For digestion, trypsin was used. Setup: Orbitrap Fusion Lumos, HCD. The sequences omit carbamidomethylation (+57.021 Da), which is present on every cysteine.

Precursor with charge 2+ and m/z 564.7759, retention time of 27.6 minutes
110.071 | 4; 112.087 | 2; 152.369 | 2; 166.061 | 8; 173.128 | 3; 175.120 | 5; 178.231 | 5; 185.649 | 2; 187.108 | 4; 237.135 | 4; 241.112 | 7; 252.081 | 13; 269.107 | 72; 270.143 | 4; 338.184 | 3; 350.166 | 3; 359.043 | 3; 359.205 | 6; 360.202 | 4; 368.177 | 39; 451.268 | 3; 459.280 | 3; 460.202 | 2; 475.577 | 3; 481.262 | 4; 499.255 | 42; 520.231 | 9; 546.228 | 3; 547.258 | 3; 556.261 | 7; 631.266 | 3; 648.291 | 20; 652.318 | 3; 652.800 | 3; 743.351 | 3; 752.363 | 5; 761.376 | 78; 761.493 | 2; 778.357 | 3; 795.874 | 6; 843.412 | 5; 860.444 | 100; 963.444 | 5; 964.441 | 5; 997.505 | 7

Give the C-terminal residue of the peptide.
Arginine, i.e. R.

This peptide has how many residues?
Residue count: 9.

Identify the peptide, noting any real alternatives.
#1 MHVLQCQGR (high, 99%)

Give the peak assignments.
Imm-H 110.07
Imm-R-NH3 112.09
y1 175.12
internal HV 237.14
a2 241.11
b2 269.11
b3-H2O 350.17
y3 360.20
b3 368.18
b4 481.26
y8^2 499.26
y4 520.23
parent-NH3^2 556.26
y5-NH3 631.27
y5 648.29
y6 761.38
y7-NH3 843.41
y7 860.44
y8 997.51

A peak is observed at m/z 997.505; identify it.
The m/z 997.505 peak is y8, meaning the last 8 residues (HVLQCQGR), charge 1+.

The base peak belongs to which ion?
m/z 860.444 = y7; the last 7 residues (VLQCQGR), charge 1+.

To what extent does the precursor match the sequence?
A theoretical m/z of 564.7737 puts the error at +3.9 ppm.